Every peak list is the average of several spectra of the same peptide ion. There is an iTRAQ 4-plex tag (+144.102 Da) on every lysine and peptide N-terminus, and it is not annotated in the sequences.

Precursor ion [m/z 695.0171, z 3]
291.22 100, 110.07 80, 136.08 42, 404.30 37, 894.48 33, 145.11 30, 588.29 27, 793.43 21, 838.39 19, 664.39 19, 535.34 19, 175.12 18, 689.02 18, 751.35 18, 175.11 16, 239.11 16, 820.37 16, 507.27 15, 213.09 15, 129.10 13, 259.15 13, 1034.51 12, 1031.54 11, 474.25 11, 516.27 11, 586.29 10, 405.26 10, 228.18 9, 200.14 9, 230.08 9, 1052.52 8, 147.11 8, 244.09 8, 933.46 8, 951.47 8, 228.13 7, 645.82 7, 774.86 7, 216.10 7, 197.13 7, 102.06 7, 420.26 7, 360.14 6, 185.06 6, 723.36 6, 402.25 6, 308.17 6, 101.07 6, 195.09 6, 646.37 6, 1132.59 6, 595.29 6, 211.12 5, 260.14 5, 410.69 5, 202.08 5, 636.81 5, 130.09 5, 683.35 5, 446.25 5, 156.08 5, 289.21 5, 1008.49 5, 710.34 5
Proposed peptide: NSQNYSLTHTEEMIK 0.99
Elemental formula: C83[13C]6H143N23[15N]2O30S | Theoretical neutral mass: 2082.0295 Da | Explained intensity: 77% | Species: Plasmodium falciparum
Peak annotations: 101.07 = imm(Q), 102.06 = imm(E), 110.07 = imm(H), 136.08 = imm(Y), 145.11 = intact tag, 211.12 = int TH-CO, 216.10 = int SQ, 239.11 = int TH, 259.15 = b(1), 291.22 = y(1), 360.14 = int TEE, 404.30 = y(2), 446.25 = a(3), 474.25 = b(3), 507.27 = y(7)-H2O++, 516.27 = y(7)++, 535.34 = y(3), 586.29 = b(9)-H2O++, 588.29 = b(4), 595.29 = b(9)++, 636.81 = b(10)-H2O++, 645.82 = b(10)++, 646.37 = y(4)-H2O, 664.39 = y(4), 689.02 = precursor-H2O+++, 710.34 = b(11)++, 723.36 = a(5), 751.35 = b(5), 774.86 = b(12)++, 793.43 = y(5), 820.37 = b(6)-H2O, 838.39 = b(6), 894.48 = y(6), 933.46 = b(7)-H2O, 951.47 = b(7), 1031.54 = y(7), 1034.51 = b(8)-H2O, 1052.52 = b(8), 1132.59 = y(8)

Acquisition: This sample is of Plasmodium falciparum origin. Ions fragmented via HCD.